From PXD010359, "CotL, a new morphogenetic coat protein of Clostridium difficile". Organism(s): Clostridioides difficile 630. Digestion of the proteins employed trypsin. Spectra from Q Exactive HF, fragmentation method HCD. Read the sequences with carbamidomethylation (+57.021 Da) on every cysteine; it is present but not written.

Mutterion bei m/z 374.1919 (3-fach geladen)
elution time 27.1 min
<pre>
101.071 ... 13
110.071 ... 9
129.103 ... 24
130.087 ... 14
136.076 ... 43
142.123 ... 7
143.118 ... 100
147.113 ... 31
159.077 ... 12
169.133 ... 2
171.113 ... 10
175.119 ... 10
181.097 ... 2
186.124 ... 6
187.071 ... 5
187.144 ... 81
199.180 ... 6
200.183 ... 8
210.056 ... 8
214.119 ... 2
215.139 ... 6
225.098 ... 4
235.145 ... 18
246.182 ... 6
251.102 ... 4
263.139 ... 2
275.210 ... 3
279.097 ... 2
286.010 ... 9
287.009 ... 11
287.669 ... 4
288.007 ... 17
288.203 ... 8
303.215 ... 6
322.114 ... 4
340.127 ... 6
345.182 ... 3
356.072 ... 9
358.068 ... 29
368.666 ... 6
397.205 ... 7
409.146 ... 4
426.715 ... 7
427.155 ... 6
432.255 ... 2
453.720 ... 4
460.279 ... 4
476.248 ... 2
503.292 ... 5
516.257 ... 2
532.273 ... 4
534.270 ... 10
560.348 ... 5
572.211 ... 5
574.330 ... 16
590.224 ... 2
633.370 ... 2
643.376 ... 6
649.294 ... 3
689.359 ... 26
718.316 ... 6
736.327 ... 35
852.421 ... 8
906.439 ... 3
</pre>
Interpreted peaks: y1 at 147.11 | y3 at 397.21 | y4 at 534.27 | y5 at 649.29 | y6 at 736.33 | y6++ at 368.67 | y8 at 906.44 | y8++ at 453.72 | b2 at 215.14 | y1-H2O at 129.10 | y1-NH3 at 130.09 | y4-H2O at 516.26 | y6-H2O at 718.32 | a2 at 187.14 | int SDH-H2O at 322.11 | int SDH at 340.13 | int SDHS at 427.16 | immonium H at 110.07 | immonium Y at 136.08
Top hit: TIGISDHSYK - very high
Modifications: none | Monoisotopic mass: 1119.5560 Da | Precursor mass error: -1.9 ppm | Intensity explained: 42% | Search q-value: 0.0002 | Organism: Clostridioides difficile | Precursor neutral mass: 1119.554 Da | Residues the ladder does not order: T1-I2, G3-I4, S8-Y9